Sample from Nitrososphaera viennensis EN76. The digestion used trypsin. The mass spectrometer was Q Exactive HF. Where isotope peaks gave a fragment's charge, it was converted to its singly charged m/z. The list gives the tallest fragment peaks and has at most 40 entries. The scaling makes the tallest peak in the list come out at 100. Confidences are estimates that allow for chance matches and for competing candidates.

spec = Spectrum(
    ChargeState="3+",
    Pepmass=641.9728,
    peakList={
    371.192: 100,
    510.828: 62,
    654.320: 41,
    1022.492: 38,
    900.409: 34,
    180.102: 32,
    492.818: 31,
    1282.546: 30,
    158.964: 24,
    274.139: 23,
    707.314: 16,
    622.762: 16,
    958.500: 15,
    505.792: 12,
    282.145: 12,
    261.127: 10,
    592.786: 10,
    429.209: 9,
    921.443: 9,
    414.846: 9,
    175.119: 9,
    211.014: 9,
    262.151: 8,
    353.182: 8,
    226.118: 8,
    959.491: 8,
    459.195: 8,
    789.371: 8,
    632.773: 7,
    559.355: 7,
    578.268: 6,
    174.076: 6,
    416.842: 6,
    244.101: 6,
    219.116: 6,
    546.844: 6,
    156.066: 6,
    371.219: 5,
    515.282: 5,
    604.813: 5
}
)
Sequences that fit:
1. GKGDAPQPPSSGTSTGQPPSA, 90%
Chemical formula: C79H126N24O32 | Calculated mass: 1922.8970 Da | Precursor error: -0.2 ppm | Intensity explained: 36% | Bond coverage: 5 of 20 | Taxon: Nitrososphaera viennensis | Stretches of unproven order: G1-A5, P6-Q7, P8-S11, G12-Q17, P19-A21
Ion assignments: 226.118 (b3-NH3), 274.139 (y3), 282.145 (int PPS), 353.182 (y4-H2O), 371.192 (y4), 429.209 (b5), 654.320 (b7), 1022.492 (b11)